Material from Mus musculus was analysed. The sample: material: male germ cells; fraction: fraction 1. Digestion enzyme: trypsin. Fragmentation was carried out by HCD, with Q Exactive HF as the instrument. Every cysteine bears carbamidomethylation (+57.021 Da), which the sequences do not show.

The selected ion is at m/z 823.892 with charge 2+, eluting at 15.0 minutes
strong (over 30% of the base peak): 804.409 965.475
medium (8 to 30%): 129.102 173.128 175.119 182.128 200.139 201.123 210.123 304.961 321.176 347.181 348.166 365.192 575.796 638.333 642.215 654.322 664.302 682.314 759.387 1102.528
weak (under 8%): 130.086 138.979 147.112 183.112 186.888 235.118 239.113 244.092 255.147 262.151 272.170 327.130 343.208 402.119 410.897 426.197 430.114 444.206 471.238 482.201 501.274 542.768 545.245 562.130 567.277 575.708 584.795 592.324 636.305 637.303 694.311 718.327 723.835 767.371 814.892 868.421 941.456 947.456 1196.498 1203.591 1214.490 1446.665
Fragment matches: 173.13 a2, 175.12 y1, 183.11 b2-H2O, 201.12 b2, 235.12 HP internal, 239.11 TH internal, 244.09 GDA internal, 255.15 y2-NH3, 272.17 y2, 343.21 y3, 426.20 b5-H2O, 444.21 b5, 501.27 y5, 542.77 y10-H2O++, 638.33 y6, 664.30 b7-H2O, 682.31 b7, 723.84 y14++, 767.37 y7, 814.89 precursor-H2O++, 868.42 y8, 947.46 y9-H2O, 965.48 y9, 1102.53 y10, 1203.59 y11, 1446.67 y14
What it could be:
* TVGDATHPTEHASAPR 99%
Modifications: none; Formula: C68H107N23O25; Theoretical neutral mass: 1645.7808 Da; Bonds covered: 11 of 15; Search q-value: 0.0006; Protein match: Golgin subfamily A member 5 (Golga5, Q9QYE6); Species: Mus musculus; Precursor neutral mass: 1645.769 Da; Order not fixed by the main ion series: T1-V2, G3-A5, A12-S13